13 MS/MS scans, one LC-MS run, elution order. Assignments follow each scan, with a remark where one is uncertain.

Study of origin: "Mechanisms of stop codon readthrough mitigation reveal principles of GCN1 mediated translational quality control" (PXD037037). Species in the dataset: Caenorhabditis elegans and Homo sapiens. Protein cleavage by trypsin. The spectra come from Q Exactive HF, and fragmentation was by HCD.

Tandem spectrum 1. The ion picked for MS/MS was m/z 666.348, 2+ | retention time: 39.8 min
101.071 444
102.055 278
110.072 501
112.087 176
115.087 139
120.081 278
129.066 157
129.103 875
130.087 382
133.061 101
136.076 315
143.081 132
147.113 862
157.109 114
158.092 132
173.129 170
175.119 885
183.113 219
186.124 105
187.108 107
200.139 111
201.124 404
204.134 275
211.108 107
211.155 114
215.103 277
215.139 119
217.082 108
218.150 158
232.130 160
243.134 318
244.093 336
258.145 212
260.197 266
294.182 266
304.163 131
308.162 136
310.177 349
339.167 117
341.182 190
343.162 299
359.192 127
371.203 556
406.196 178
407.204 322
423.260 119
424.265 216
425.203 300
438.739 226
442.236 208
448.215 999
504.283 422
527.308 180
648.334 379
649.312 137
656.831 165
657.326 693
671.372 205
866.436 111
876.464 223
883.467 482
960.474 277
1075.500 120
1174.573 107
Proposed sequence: RVDAVNIDGSER selected as M+1
Conf.: 0.90
Chemical formula: C53H91N19O21 | Backbone bonds with an ion: 6 of 11 | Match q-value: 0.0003 | Protein's organism: Caenorhabditis elegans | Neutral mass: 1330.681 Da (M+1 peak)
Peaks accounted for:
102.055	imm E
112.087	imm R-NH3
157.109	y1-H2O
158.092	y1-NH3
175.119	y1
304.163	y2
343.162	int NID
371.203	b3
448.215	y4
656.831	p-H2O++
657.326	p-NH3++
866.436	b8-NH3
883.467	b8
960.474	y9
1075.500	y10
1174.573	y11

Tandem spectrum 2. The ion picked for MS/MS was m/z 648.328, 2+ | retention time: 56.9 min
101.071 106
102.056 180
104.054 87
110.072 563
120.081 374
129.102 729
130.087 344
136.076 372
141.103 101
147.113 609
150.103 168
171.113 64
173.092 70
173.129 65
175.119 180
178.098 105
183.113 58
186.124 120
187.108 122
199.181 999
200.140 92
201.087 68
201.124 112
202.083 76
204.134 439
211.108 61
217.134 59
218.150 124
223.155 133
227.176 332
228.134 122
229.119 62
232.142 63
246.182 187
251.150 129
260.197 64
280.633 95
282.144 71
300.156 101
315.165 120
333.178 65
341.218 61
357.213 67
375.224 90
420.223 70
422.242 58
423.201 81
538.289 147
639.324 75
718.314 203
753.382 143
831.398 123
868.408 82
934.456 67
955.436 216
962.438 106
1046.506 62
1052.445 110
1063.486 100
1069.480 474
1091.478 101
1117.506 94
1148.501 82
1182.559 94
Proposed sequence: ILNSDNTYEVK
Conf.: 0.99
Chemical formula: C56H90N14O21 | Backbone bonds with an ion: 9 of 10 | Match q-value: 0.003 | Protein's organism: Caenorhabditis elegans | Neutral mass: 1294.641 Da
Peaks accounted for:
102.056	imm E
129.102	y1-H2O
130.087	y1-NH3
136.076	imm Y
147.113	y1
199.181	a2
200.140	int LN-CO
201.124	int EV-CO
202.083	int NS
211.108	int EV-H2O
227.176	b2
228.134	int LN
229.119	int EV
246.182	y2
315.165	int LNS
341.218	b3
357.213	y3-H2O
375.224	y3
538.289	y4
753.382	y6
868.408	y7
955.436	y8
1052.445	y9-NH3
1069.480	y9
1182.559	y10

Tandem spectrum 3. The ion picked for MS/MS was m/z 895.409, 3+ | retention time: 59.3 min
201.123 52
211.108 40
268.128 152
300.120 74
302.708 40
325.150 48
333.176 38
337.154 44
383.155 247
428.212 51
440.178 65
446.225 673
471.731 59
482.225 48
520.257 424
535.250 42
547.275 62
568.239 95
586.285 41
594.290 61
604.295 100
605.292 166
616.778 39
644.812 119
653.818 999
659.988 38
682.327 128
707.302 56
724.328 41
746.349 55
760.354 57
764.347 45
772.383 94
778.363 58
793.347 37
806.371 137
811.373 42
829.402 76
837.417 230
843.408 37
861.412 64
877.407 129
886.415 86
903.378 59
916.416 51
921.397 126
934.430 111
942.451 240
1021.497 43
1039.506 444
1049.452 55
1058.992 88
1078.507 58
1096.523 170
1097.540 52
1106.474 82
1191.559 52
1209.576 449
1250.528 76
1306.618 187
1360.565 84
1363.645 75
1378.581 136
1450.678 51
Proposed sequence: GAP(+15.99)GPDGPP(+15.99)GVDGQSGPP(+15.99)GPP(+15.99)GPAGTP(+15.99)GEK
Conf.: 0.60
Neutral mass: 2683.205 Da
Peaks accounted for:
211.108	int PP(+15.99)
268.128	int P(+15.99)GP
300.120	int P(+15.99)GE
325.150	int GPP(+15.99)G
333.176	y3
383.155	int P(+15.99)GPD
428.212	y4-H2O
440.178	int P(+15.99)GPDG
446.225	y4
471.731	y10++
482.225	int PP(+15.99)GVD
520.257	y11++
535.250	int PP(+15.99)GPP(+15.99)G
547.275	y5
568.239	b7
586.285	y6-H2O
604.295	y6
605.292	y13++
644.812	y14-H2O++
653.818	y14++
682.327	y15++
772.383	y8
829.402	y9
916.416	b11-H2O
934.430	b11
942.451	y10
1021.497	y11-H2O
1039.506	y11
1049.452	b12
1058.992	y23++
1078.507	y12-H2O
1096.523	y12
1106.474	b13
1191.559	y13-H2O
1209.576	y13
1306.618	y14
1360.565	b16-H2O
1363.645	y15
1378.581	b16
1450.678	y16

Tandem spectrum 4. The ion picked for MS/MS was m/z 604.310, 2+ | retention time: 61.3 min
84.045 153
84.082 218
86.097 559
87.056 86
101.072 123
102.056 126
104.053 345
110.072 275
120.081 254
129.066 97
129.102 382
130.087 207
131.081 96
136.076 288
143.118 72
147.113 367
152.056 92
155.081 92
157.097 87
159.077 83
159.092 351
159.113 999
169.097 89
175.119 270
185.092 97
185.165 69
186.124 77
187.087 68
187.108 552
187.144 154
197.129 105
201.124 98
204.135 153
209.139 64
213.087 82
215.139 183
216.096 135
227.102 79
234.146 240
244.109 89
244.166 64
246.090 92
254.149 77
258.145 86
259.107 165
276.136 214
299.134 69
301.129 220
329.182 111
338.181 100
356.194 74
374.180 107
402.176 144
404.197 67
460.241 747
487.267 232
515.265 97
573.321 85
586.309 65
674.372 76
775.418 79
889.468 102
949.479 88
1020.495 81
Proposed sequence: SVMNTTLPESK selected as M+1
Conf.: 0.99
Chemical formula: C50H87N13O19S | Backbone bonds with an ion: 8 of 10 | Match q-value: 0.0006 | Protein's organism: Caenorhabditis elegans | Neutral mass: 1206.605 Da (M+1 peak)
Peaks accounted for:
84.045	imm E-H2O
84.082	imm K-NH3
86.097	imm L/I
87.056	imm N
102.056	imm E
104.053	imm M
129.102	y1-H2O
130.087	y1-NH3
147.113	y1
159.113	a2
169.097	b2-H2O
187.108	b2
187.144	int TL-CO
197.129	int TL-H2O
215.139	int TL
216.096	int NT
227.102	int PE
234.146	y2
246.090	int MN
329.182	y6-NH3++
460.241	y4
573.321	y5
674.372	y6
775.418	y7
889.468	y8
1020.495	y9

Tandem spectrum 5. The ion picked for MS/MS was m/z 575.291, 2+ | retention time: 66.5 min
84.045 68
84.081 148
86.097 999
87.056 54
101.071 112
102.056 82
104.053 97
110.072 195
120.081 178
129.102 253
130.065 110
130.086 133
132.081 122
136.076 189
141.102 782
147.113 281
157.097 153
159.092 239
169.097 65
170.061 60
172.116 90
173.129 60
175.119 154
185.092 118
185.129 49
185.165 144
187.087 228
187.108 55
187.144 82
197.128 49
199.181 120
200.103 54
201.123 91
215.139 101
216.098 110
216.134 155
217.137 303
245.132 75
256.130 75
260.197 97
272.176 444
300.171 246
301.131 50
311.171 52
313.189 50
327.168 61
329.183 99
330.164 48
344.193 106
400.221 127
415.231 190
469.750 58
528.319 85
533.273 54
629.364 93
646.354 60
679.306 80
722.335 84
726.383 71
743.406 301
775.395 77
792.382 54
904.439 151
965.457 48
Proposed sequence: MLEELETQR selected as M+1
Conf.: 0.70
Neutral mass: 1148.567 Da (M+1 peak)
Peaks accounted for:
84.045	imm E-H2O
86.097	imm L/I
101.071	imm Q
102.056	imm E
104.053	imm M
175.119	y1
217.137	a2
245.132	b2
533.273	y4
646.354	y5
775.395	y6
904.439	y7

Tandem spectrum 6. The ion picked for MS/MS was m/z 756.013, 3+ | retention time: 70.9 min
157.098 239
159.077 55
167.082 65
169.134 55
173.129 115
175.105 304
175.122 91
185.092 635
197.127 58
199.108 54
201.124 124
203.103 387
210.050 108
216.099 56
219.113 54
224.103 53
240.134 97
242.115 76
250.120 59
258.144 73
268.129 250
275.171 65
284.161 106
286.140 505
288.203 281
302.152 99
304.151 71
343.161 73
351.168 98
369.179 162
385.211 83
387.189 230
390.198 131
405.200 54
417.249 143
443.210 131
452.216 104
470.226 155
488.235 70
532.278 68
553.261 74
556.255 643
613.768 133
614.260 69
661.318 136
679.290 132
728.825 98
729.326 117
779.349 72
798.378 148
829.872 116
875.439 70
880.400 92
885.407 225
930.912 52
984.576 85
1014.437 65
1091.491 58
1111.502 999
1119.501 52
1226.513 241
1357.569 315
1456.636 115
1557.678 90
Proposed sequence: TTTTTTTTVMDPESHEDEIR selected as M+1
Conf.: 0.99
Chemical formula: C91H149N25O40S | Backbone bonds with an ion: 18 of 19 | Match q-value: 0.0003 | Protein's organism: Caenorhabditis elegans | Neutral mass: 2265.017 Da (M+1 peak)
Peaks accounted for:
173.129	int TV-CO
175.105	a2
175.122	y1
185.092	b2-H2O
201.124	int TV
203.103	b2
286.140	b3-H2O
288.203	y2
304.151	b3
387.189	b4-H2O
405.200	b4
417.249	y3
443.210	y7++
488.235	b5-H2O
532.278	y4
556.255	y9++
613.768	y10++
661.318	y5
679.290	y11++
728.825	y12++
729.326	y12++ iso1
779.349	y13++
798.378	y6
829.872	y14++
880.400	y15++
885.407	y7
930.912	y16++
1014.437	y8
1111.502	y9
1357.569	y11
1456.636	y12
1557.678	y13

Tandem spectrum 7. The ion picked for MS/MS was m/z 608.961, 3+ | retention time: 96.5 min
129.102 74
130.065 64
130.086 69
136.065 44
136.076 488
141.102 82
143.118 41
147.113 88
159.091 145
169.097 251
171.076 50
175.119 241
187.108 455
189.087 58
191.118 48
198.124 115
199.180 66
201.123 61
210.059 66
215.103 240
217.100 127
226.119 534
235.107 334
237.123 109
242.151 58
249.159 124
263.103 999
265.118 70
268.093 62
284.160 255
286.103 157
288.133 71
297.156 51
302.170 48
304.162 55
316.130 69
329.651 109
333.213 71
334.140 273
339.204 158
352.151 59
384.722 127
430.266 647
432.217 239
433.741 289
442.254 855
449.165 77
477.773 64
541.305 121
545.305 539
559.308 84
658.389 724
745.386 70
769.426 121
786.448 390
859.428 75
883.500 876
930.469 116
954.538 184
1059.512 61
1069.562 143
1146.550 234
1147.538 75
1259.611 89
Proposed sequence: VDSTYLSEANWEPK(+58.01)K
Conf.: 0.75
Neutral mass: 1823.861 Da
Peaks accounted for:
129.102	y1-H2O
130.086	y1-NH3
136.076	imm Y
147.113	y1
159.091	imm W
187.108	a2
215.103	b2
333.213	y2
334.140	int STY-H2O
352.151	int STY
430.266	y3
541.305	y4-H2O
559.308	y4
745.386	y5
859.428	y6
930.469	y7
1059.512	y8
1146.550	y9
1259.611	y10

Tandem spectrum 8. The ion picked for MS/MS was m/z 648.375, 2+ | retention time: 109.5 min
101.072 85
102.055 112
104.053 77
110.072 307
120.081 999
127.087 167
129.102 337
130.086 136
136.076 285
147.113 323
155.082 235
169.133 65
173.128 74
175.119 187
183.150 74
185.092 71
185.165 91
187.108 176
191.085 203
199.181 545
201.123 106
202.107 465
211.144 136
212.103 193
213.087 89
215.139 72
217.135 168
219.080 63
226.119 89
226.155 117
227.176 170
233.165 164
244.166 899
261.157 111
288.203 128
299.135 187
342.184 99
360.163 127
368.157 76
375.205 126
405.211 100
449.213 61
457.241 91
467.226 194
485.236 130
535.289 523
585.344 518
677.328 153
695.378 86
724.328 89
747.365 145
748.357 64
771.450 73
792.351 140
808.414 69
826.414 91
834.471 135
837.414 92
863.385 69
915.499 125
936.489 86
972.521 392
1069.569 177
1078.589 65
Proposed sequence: IIPGGSSVPLMPK
Conf.: 0.99
Chemical formula: C59H102N14O16S | Backbone bonds with an ion: 8 of 12 | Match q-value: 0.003 | Protein's organism: Caenorhabditis elegans | Neutral mass: 1294.735 Da
Peaks accounted for:
104.053	imm M
129.102	y1-H2O
130.086	y1-NH3
147.113	y1
199.181	a2
212.103	int PGG
226.155	y2-H2O
227.176	b2
244.166	y2
299.135	int PGGS
342.184	int PLM
375.205	y3
485.236	int PGGSSV
535.289	y11++
585.344	y5
771.450	y7
915.499	y9
972.521	y10
1069.569	y11

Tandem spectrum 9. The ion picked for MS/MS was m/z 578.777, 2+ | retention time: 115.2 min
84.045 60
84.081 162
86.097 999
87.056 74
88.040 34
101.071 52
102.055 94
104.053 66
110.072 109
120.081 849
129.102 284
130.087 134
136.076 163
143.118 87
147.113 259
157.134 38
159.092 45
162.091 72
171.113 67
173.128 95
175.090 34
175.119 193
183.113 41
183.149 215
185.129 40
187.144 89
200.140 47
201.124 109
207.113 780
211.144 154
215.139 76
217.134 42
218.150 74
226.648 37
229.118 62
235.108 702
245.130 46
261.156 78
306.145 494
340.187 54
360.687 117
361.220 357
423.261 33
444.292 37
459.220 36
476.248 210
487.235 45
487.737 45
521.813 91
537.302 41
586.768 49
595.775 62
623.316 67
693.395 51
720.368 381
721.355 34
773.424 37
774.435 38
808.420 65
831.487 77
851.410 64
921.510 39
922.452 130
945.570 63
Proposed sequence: SFAMPFN(+0.98)SVR
Conf.: 0.99
Chemical formula: C52H77N13O15S | Backbone bonds with an ion: 7 of 9 | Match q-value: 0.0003 | Protein's organism: Caenorhabditis elegans | Neutral mass: 1155.539 Da
Peaks accounted for:
104.053	imm M
120.081	imm F
175.119	y1
207.113	a2
217.134	int PF-CO
235.108	b2
245.130	int PF
306.145	b3
360.687	y6++
361.220	y3
459.220	y4-NH3
476.248	y4
623.316	y5
720.368	y6
851.410	y7
922.452	y8

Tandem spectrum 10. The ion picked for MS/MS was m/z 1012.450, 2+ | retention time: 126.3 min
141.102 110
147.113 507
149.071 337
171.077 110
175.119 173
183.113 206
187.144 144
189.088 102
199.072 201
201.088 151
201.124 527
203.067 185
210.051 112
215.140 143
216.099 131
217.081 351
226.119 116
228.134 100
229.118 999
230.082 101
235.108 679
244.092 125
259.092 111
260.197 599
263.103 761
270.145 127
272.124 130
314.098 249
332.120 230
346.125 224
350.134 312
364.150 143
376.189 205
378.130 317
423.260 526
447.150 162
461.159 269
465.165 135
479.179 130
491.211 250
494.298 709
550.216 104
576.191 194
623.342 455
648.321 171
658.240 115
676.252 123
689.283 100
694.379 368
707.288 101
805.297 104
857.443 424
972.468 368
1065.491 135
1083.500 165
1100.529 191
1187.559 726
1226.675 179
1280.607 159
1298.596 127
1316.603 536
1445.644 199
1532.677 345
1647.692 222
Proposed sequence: IDFDSEESQDYAEAYLK selected as M+1
Conf.: 0.99
Chemical formula: C89H127N19O35 | Backbone bonds with an ion: 15 of 16 | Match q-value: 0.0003 | Neutral mass: 2022.885 Da (M+1 peak)
Peaks accounted for:
147.113	y1
189.088	int SE-CO
199.072	int SE-H2O
201.088	int AE
201.124	a2
203.067	int DS
216.099	int SQ
217.081	int SE
229.118	b2
235.108	int YA
244.092	int QD
259.092	int EE
260.197	y2
263.103	int DF
272.124	int AEA
346.125	int SEE
350.134	int FDS
364.150	int YAE
376.189	b3
378.130	int DFD
423.260	y3
465.165	int DFDS
479.179	int FDSE
491.211	b4
494.298	y4
623.342	y5
689.283	b6-H2O
694.379	y6
707.288	b6
857.443	y7
972.468	y8
1083.500	y9-NH3
1100.529	y9
1187.559	y10
1298.596	y11-H2O
1316.603	y11
1445.644	y12
1532.677	y13
1647.692	y14

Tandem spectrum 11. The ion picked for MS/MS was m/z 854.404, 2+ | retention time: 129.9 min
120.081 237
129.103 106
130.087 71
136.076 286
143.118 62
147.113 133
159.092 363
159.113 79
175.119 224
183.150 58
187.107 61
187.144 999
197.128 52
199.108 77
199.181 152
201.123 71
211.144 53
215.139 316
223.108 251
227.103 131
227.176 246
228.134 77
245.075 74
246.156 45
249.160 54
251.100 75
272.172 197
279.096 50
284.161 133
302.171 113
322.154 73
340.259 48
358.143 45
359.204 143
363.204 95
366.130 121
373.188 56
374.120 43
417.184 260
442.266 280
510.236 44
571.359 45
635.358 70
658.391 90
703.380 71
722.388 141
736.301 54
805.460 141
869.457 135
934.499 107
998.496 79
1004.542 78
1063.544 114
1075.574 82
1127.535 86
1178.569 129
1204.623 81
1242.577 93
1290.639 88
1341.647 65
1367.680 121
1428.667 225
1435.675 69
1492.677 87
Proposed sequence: TISYDEEFSSLM(+15.99)LR selected as M+1
Conf.: 0.99
Chemical formula: C74H115N17O27S | Backbone bonds with an ion: 9 of 13 | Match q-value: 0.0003 | Protein's organism: Caenorhabditis elegans | Neutral mass: 1706.793 Da (M+1 peak)
Peaks accounted for:
120.081	imm F
136.076	imm Y
175.119	y1
187.144	a2
197.128	b2-H2O
215.139	b2
284.161	b3-H2O
302.171	b3
366.130	int SYD
374.120	int DEE
571.359	y5-CH4SO
635.358	y5
658.391	y6-CH4SO
722.388	y6
805.460	y7-CH4SO
869.457	y7
934.499	y8-CH4SO
998.496	y8
1063.544	y9-CH4SO
1127.535	y9
1178.569	y10-CH4SO
1242.577	y10
1428.667	y12-CH4SO
1492.677	y12

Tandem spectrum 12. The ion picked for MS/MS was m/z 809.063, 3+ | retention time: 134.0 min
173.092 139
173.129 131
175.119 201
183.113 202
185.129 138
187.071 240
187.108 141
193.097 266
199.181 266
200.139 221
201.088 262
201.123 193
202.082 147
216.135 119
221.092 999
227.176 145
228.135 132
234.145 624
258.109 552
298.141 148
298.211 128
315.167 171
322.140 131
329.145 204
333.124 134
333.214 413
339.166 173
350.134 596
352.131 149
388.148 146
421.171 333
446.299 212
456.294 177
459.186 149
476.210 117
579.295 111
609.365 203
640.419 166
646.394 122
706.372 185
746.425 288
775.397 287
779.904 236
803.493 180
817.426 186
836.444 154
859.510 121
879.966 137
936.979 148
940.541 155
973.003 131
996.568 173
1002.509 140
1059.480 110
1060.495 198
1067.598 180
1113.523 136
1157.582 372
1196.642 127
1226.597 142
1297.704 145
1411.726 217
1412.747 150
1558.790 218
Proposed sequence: YGEAMNSLFNTEAHLHYIVSK selected as M+1
Conf.: 0.99
Chemical formula: C109H162N28O33S | Backbone bonds with an ion: 18 of 20 | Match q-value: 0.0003 | Protein's organism: Caenorhabditis elegans | Neutral mass: 2424.167 Da (M+1 peak)
Peaks accounted for:
173.092	int EA-CO
173.129	int SL-CO
183.113	int SL-H2O
187.071	int GE
187.108	int VS
193.097	a2
201.088	int EA
201.123	int SL
202.082	int NS
216.135	y2-H2O
221.092	b2
234.145	y2
258.109	int GEA
315.167	int NSL
322.140	a3
333.124	int MNS
333.214	y3
350.134	b3
421.171	b4
446.299	y4
609.365	y5
706.372	y12++
746.425	y6
779.904	y13++
836.444	y14++
859.510	y7
879.966	y15++
936.979	y16++
996.568	y8
1002.509	y17++
1067.598	y9
1196.642	y10
1297.704	y11
1411.726	y12
1558.790	y13

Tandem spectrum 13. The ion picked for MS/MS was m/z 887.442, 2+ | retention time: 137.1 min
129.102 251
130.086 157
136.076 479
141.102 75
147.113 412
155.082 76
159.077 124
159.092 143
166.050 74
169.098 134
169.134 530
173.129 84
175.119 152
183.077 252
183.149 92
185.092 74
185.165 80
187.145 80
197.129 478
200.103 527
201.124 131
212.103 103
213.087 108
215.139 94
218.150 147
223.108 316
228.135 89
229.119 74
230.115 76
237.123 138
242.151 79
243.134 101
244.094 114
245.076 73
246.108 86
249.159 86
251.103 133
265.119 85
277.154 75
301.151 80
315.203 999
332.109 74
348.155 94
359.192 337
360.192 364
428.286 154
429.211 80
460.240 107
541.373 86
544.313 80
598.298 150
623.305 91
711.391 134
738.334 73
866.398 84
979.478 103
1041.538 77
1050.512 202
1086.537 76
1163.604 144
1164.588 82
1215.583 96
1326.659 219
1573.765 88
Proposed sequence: SYPVYIAIQDYTPDK selected as M+1
Conf.: 0.99
Chemical formula: C83H121N17O26 | Backbone bonds with an ion: 12 of 14 | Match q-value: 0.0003 | Protein's organism: Caenorhabditis elegans | Neutral mass: 1772.869 Da (M+1 peak)
Peaks accounted for:
129.102	y1-H2O
130.086	y1-NH3
136.076	imm Y
147.113	y1
223.108	a2
251.103	b2
348.155	b3
359.192	y3
360.192	int YPV
429.211	b4-H2O
460.240	y4
544.313	int PVYIA
623.305	y5
738.334	y6
866.398	y7
979.478	y8
1050.512	y9
1163.604	y10
1326.659	y11